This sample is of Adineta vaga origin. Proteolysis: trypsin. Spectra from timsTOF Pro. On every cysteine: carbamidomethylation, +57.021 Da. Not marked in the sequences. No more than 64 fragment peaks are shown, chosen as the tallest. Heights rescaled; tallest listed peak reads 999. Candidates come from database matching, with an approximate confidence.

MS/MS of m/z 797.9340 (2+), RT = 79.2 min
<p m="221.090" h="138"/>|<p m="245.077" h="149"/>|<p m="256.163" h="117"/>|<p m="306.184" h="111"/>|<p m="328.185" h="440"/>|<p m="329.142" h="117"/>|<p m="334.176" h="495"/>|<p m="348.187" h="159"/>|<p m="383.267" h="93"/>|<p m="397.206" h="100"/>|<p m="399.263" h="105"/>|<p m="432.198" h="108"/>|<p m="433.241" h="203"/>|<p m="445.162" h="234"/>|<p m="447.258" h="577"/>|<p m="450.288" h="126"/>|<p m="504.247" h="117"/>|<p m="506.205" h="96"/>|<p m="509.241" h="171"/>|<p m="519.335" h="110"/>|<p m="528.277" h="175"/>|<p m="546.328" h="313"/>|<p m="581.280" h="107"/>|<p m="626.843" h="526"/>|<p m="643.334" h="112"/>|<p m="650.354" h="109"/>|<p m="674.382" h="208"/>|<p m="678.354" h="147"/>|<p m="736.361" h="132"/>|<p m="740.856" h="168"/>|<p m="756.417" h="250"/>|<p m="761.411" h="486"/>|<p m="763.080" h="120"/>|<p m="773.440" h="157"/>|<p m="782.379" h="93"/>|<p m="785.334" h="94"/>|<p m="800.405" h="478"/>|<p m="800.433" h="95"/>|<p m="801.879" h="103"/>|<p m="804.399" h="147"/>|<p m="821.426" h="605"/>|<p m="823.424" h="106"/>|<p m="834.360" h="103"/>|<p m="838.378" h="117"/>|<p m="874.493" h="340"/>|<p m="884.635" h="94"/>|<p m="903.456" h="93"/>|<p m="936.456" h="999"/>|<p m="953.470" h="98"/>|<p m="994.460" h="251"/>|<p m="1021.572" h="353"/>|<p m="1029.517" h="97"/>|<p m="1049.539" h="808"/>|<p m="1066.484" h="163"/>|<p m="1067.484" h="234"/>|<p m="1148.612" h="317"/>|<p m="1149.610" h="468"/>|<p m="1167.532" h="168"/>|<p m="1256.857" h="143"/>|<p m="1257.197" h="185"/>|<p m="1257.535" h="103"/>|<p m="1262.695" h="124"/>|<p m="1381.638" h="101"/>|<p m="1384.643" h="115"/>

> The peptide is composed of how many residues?
The peptide is 15 residues long.

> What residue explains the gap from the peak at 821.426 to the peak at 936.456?
Difference 115.030, in line with aspartate (D) (residue mass 115.027).

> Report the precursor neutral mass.
Take the m/z, subtract 1.00728, multiply what remains by 2, and you get 1593.853 Da.

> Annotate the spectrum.
650.354 is y6; 821.426 is y8 +GN; 936.456 is y9 +D; 1049.539 is y10 +I; 1148.612 is y11 +V; 221.090 is b2 +YG; 334.176 is b3 +I; 447.258 is b4 +I; 546.328 is b5 +V; 804.399 is y8-17; 756.417 is b7-18; 306.184 is a3; 328.185 is VID internal; 383.267 is GIIV internal

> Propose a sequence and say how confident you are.
- YGIIVIDGNGSLFAR: 0.99
Likely also present: DEAEQFLSNLVSNK (2+), giving 245.077 is b2; 348.187 is y3; 674.382 is y6; 761.411 is y7; 874.493 is y8; 1021.572 is y9